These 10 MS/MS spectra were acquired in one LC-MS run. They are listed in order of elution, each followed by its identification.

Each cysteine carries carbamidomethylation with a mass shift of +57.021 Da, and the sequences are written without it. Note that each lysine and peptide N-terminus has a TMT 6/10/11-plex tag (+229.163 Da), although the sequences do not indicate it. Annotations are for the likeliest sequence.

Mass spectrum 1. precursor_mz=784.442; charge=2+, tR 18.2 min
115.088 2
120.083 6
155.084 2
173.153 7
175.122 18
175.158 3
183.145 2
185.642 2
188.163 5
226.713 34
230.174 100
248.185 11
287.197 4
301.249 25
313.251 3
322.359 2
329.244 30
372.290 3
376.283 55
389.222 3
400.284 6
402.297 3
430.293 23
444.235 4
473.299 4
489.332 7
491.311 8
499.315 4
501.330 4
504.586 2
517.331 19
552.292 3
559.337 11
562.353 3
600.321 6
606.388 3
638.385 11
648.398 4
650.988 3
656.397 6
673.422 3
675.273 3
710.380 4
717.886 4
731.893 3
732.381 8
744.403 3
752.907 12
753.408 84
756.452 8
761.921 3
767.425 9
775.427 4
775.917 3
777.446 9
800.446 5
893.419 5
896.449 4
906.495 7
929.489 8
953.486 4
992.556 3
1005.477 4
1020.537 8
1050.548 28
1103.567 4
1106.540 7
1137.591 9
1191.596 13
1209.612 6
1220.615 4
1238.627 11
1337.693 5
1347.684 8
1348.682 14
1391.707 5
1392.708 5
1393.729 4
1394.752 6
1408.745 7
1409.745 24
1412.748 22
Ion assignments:
120.083	Imm-F
230.174	tag ion
301.249	a(1)
329.244	b(1)
376.283	y(1)
402.297	a(2)
430.293	b(2)
473.299	y(2)-H2O
489.332	a(3)
491.311	y(2)
499.315	b(3)-H2O
517.331	b(3)
638.385	y(3)
675.273	internal PGEEFD
767.425	y(4)
775.427	precursor-NH3++
775.917	precursor-NH3++ M+1
800.446	b(6)
929.489	b(7)
953.486	y(6)
1050.548	y(7)
1137.591	y(8)
1191.596	b(9)
1220.615	y(9)-H2O
1238.627	y(9)
Ranked matches:
* VTSPGEEFDK at M+1 - firm, 99%

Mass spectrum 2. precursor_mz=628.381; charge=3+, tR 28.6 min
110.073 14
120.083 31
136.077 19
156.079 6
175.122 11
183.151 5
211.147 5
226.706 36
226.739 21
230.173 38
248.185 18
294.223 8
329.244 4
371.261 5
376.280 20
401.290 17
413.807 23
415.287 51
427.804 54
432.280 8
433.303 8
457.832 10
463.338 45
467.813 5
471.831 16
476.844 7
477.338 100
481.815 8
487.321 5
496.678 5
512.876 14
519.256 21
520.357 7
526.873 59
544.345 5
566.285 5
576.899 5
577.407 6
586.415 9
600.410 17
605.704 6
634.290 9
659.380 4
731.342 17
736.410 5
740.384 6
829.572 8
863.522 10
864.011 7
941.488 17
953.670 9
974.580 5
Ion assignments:
175.122	y(1)
230.173	tag ion
294.223	b(1)++
415.287	b(3)++
471.831	b(4)++
519.256	y(4)
520.357	b(5)++
576.899	b(6)++
577.407	b(6)++ M+1
634.290	y(5)
731.342	y(6)
829.572	b(3)
941.488	y(8)
Ranked matches:
* KIEIPLPN(deam)EQSR - firm, 98%

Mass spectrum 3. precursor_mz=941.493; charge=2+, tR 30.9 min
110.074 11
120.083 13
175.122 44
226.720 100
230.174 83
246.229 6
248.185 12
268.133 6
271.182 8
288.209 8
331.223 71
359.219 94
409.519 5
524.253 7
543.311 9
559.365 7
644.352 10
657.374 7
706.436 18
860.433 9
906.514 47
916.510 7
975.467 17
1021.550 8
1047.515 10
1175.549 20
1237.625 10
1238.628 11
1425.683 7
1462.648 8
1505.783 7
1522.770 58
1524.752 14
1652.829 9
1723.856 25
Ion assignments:
120.083	Imm-F
175.122	y(1)
230.174	tag ion
271.182	y(2)-NH3
288.209	y(2)
331.223	a(1)
359.219	b(1)
543.311	b(3)
559.365	y(5)
644.352	b(4)
706.436	y(6)
860.433	b(6)
906.514	y(8)
975.467	b(7)
1021.550	y(9)
1175.549	b(9)
1237.625	y(11)
1238.628	y(11) M+1
1522.770	y(14)
Ranked matches:
* EPSTSEDAEFASILR at M+1 - firm, 99%

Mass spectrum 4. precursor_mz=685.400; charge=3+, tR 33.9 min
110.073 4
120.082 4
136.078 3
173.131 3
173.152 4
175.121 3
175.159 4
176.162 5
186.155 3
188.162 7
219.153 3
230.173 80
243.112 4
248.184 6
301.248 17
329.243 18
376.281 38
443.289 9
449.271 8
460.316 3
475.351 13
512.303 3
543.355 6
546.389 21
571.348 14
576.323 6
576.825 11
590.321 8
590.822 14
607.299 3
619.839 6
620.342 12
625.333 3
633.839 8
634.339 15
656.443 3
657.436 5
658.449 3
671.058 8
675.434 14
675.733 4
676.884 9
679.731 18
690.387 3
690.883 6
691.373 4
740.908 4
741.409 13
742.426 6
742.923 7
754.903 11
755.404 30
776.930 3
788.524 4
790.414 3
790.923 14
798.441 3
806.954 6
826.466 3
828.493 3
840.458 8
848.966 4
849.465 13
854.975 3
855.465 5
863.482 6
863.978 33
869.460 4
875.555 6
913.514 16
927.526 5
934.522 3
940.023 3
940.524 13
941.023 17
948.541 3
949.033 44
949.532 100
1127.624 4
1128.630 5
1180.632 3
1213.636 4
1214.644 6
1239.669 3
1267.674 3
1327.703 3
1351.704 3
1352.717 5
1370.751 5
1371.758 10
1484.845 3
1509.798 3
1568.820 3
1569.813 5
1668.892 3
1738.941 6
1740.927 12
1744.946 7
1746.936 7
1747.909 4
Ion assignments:
230.173	tag ion
301.248	a(1)
329.243	b(1)
376.281	y(1)
443.289	b(2)
475.351	y(2)
543.355	a(3)
546.389	y(3)
571.348	b(3)
675.434	y(4)
676.884	y(11)-H2O++
679.731	precursor-NH3+++
742.426	y(12)++
742.923	y(12)++ M+1
788.524	y(5)
828.493	b(6)
854.975	y(14)-NH3++
855.465	y(14)-NH3++ M+1
863.482	y(14)++
875.555	y(6)
1127.624	y(8)
1128.630	y(8) M+1
1370.751	y(11)
Ranked matches:
* VNQIGSVTESIEAVK with a sodium ion in place of a proton (+21.982 Da) (unlocalised) - good, 90%

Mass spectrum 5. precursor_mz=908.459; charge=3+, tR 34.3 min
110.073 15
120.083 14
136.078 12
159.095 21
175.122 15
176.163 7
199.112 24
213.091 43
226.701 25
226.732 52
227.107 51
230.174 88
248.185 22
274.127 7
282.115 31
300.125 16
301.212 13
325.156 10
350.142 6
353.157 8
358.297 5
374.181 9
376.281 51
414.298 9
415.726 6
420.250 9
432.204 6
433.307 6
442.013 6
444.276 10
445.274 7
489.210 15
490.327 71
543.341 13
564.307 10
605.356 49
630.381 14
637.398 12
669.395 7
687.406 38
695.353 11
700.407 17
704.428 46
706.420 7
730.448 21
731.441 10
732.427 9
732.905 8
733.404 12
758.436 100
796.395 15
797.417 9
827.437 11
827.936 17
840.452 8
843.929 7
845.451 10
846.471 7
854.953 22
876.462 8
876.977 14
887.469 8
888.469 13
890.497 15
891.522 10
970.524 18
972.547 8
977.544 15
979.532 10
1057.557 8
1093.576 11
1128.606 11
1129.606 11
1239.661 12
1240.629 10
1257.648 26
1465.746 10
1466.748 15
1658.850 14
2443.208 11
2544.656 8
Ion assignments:
120.083	Imm-F
159.095	Imm-W
230.174	tag ion
282.115	internal PDS-H2O
300.125	internal PDS
301.212	b(1)
350.142	internal FDS
374.181	internal PEF
376.281	y(1)
414.298	b(2)
489.210	internal PEFD
490.327	y(2)
543.341	b(3)
605.356	y(3)
630.381	b(4)
669.395	b(5)-H2O
687.406	b(5)
704.428	y(4)
730.448	a(6)
731.441	a(6) M+1
758.436	b(6)
890.497	y(5)
970.524	b(8)
977.544	y(6)
1057.557	b(9)
1128.606	b(10)
1129.606	b(10) M+1
1239.661	y(8)
1257.648	b(11)
1465.746	y(10)
1466.748	y(10) M+1
Ranked matches:
* AIESGAPDSAEPEFDSWVDNK at M+1 - firm, 99%

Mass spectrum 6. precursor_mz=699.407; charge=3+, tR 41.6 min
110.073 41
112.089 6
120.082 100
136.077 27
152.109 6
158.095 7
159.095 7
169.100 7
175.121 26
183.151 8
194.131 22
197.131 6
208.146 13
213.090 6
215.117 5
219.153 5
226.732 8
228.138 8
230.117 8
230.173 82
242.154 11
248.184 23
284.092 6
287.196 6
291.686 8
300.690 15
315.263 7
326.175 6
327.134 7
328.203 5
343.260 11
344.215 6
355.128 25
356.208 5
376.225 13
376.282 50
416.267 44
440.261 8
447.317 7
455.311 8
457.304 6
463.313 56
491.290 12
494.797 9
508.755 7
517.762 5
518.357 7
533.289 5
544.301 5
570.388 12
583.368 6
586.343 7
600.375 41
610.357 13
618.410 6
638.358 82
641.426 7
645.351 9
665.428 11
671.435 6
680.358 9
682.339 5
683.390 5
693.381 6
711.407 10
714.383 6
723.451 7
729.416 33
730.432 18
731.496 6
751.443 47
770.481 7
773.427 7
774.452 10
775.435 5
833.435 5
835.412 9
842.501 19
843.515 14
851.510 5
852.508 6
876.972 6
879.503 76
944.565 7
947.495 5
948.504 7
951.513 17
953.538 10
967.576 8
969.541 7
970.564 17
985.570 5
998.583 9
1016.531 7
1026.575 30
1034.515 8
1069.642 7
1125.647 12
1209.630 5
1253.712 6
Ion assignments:
110.073	Imm-H
120.082	Imm-F
228.138	internal VQ
230.173	tag ion
242.154	internal IQ
287.196	b(1)
291.686	y(3)-H2O++
300.690	y(3)++
356.208	y(4)-H2O++
376.282	y(1)
463.313	y(2)
491.290	b(3)
600.375	y(3)
610.357	a(4)
638.358	b(4)
711.407	y(4)-H2O
723.451	a(5)
729.416	y(4)
751.443	b(5)
842.501	y(5)
843.515	y(5) M+1
851.510	a(6)
852.508	a(6) M+1
879.503	b(6)
953.538	y(6)-NH3
970.564	y(6)
998.583	a(7)
1026.575	b(7)
1069.642	y(7)
1125.647	b(8)
1253.712	b(9)
Ranked matches:
* GFGFIQFVQLEHSK at M+1 - firm, 99%

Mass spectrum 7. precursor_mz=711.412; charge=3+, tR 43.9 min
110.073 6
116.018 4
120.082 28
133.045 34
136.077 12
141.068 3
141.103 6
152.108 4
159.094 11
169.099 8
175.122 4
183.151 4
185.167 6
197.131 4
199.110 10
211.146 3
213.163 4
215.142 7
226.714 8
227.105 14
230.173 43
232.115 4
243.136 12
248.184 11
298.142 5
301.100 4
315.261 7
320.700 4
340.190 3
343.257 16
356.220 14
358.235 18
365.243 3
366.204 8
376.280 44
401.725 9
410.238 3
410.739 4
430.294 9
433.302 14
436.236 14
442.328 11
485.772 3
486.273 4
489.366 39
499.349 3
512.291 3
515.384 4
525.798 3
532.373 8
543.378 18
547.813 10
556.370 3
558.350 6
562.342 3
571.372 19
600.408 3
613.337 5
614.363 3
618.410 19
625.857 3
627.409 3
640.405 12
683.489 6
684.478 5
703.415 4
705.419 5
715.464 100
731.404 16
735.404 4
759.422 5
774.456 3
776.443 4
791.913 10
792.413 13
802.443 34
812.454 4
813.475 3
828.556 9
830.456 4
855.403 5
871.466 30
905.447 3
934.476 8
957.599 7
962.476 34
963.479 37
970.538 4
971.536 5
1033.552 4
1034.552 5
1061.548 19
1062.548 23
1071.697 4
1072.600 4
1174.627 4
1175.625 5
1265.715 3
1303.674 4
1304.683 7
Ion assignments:
133.045	Imm-C(cam)
183.151	internal LP-CO
185.167	internal VI-CO
199.110	internal PE-CO
211.146	internal LP
213.163	internal VI
215.142	internal IE-CO
227.105	internal PE
230.173	tag ion
243.136	internal IE
315.261	a(1)
340.190	internal ELP
343.257	b(1)
356.220	internal IEL
358.235	y(4)++
376.280	y(1)
442.328	b(2)
489.366	y(2)
543.378	a(3)
571.372	b(3)
600.408	y(3)-H2O
618.410	y(3)
703.415	a(4)
715.464	y(4)
731.404	b(4)
774.456	a(5)
802.443	b(5)
828.556	y(5)
934.476	a(6)
957.599	y(6)
962.476	b(6)
963.479	b(6) M+1
1033.552	a(7)
1034.552	a(7) M+1
1061.548	b(7)
1062.548	b(7) M+1
1174.627	b(8)
1175.625	b(8) M+1
1303.674	b(9)
1304.683	b(9) M+1
Ranked matches:
* IVECACVIELPELK at M+1 - firm, 99%

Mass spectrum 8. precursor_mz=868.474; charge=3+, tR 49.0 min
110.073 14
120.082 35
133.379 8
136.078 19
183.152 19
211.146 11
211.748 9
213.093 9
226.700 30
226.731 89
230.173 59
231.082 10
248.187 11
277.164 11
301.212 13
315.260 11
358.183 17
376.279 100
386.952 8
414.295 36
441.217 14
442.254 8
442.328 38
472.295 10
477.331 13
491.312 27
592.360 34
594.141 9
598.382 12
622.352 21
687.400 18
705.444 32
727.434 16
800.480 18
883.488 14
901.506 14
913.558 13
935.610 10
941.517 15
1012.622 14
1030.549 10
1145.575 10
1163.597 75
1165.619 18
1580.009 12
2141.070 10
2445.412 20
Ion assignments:
120.082	Imm-F
136.078	Imm-Y
183.152	internal LP-CO
211.146	internal LP
213.093	internal DP
230.173	tag ion
277.164	internal LY
301.212	b(1)
358.183	internal PLM(ox)
376.279	y(1)
414.295	b(2)
491.312	y(2)
592.360	y(3)
598.382	b(4)
705.444	y(4)
727.434	b(5)
883.488	b(7)-H2O
901.506	b(7)
1030.549	b(8)-H2O
1145.575	b(9)-H2O
1163.597	b(9)
Ranked matches:
* ALPSESSFDPLM(ox)TLYLTDK at M+1 - firm, 99%

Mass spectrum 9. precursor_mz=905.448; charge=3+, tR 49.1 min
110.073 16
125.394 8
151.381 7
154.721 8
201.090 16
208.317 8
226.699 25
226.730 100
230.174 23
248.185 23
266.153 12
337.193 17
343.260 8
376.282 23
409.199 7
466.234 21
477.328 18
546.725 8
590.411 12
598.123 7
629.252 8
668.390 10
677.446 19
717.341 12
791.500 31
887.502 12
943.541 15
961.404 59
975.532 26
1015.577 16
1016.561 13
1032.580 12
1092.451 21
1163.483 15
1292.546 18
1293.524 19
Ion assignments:
230.174	tag ion
376.282	y(1)
477.328	y(2)
590.411	y(3)
677.446	y(4)
717.341	b(5)
791.500	y(5)
961.404	b(7)
1092.451	b(8)
1163.483	b(9)
1292.546	b(10)
Ranked matches:
* EAGDDEDMAEMIGSEINSLTK at M+1 - good, 95%

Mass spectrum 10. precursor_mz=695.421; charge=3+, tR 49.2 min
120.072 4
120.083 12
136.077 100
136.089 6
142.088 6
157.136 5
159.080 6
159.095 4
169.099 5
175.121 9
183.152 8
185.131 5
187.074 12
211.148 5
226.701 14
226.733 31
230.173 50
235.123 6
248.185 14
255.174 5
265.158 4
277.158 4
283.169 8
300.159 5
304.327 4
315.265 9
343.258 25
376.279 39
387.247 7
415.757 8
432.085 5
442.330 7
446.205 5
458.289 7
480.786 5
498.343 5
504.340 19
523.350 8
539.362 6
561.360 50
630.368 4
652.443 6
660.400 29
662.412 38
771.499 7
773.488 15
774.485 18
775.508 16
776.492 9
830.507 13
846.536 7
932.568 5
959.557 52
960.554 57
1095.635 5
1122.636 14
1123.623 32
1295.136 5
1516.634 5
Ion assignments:
136.077	Imm-Y
157.136	internal LA-CO
159.080	internal TG
185.131	internal LA
187.074	internal GE
230.173	tag ion
277.158	internal YL
300.159	internal LGE
315.265	a(1)
343.258	b(1)
376.279	y(1)
504.340	y(2)
561.360	y(3)
660.400	b(4)
662.412	y(4)
773.488	b(5)
774.485	b(5) M+1
775.508	y(5)
830.507	b(6)
846.536	y(6)
959.557	b(7)
960.554	b(7) M+1
1122.636	b(8)
1123.623	b(8) M+1
Ranked matches:
* LPGYLGEYLALTGQK at M+3 - firm, 99%

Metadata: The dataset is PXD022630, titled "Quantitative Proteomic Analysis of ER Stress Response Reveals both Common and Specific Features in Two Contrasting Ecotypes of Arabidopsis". Source species: Arabidopsis thaliana. Conditions of this sample: material: whole seedlings. The protease here was trypsin. Instrument and fragmentation method: Q Exactive, HCD.